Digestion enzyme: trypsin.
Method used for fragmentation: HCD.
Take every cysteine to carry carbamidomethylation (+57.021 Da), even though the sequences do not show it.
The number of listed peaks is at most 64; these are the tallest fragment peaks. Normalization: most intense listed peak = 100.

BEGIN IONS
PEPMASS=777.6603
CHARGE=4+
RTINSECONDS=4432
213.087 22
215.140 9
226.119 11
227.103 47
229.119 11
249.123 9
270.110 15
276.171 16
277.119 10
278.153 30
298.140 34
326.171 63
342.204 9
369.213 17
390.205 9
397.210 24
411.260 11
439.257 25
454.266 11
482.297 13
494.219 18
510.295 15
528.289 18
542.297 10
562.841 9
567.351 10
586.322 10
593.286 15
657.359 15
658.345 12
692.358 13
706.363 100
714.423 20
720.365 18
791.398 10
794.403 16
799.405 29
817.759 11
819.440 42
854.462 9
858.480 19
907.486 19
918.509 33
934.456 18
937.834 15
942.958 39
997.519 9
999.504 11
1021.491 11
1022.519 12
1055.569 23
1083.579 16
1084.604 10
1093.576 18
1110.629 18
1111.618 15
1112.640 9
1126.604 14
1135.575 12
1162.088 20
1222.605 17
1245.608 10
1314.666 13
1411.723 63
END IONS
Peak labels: 278.153 y2 +MK, 720.365 y6, 819.440 y7 +V, 918.509 y8 +V, 1055.569 y9 +H, 528.289 y9²⁺, 1126.604 y10 +A, 1314.666 y12 +GM, 1411.723 y13 +P, 706.363 y13²⁺, 799.405 y14²⁺ +W, 942.958 y17²⁺ +GTE, 999.504 y18²⁺ +I, 1162.088 y21²⁺ +PDL, 817.759 y22³⁺ +K, 298.140 b3 +APE, 397.210 b4 +V, 510.295 b5 +L, 657.359 b6 +F, 1110.629 b10, 934.456 y17-NH3²⁺, 369.213 a4, 482.297 a5, 213.087 int. PD, 227.103 int. PE, 229.119 int. EV, 276.171 int. FK, 326.171 int. PEV, 342.204 int. EVL, 439.257 int. PEVL, 454.266 int. KPDL, 494.219 int. PGMAH, 586.322 int. PEVLF, 593.286 int. PGMAHV, 714.423 int. PEVLFK
Best hit: APEVLFKPDLIGTEWPGMAHVVNQSIMK (0.99)
Modifications: none | Monoisotopic mass: 3106.5984 Da | Bond coverage: 16 of 27 | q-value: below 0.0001